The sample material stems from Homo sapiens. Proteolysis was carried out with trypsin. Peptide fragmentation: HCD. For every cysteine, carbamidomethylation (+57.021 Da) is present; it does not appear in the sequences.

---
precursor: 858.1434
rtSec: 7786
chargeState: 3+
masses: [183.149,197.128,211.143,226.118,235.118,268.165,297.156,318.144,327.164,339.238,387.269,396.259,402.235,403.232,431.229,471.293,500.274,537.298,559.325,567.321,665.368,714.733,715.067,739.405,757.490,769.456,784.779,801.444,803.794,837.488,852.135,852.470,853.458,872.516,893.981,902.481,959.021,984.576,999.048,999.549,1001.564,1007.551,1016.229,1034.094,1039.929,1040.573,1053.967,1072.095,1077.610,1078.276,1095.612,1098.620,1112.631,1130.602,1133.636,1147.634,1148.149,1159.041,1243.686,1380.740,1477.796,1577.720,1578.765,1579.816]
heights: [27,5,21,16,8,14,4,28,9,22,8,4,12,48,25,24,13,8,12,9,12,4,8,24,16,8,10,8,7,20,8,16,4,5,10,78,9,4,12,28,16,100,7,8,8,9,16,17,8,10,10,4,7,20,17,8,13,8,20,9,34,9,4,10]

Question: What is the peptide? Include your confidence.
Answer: YGPLKPLPQTPHLEEDLKEVLR
Confidence: 0.99

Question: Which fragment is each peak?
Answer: 1007.551 y17^2+; 902.481 y15^2+; 403.232 a4; 1477.796 y12; 318.144 b3; 999.549 y17-17^2+ 13C; 183.149 internal PL-28; 431.229 b4; 739.405 y12^2+; 339.238 internal PLK; 211.143 internal PL; 1243.686 y10; 1130.602 y9; 226.118 internal PQ; 852.470 parent-17^3+; 1001.564 y8; 757.490 y6; 268.165 internal GPL; 665.368 b12^2+; 999.048 y17-17^2+; 559.325 b5; 784.779 y20^3+; 1095.612 b10; 1380.740 y11; 959.021 y16^2+; 327.164 internal PQT; 769.456 b7; 235.118 internal PH; 852.135 parent-18^3+; 537.298 internal PLPQT; 1077.610 b10-18; 387.269 y3; 872.516 y7; 396.259 internal GPLK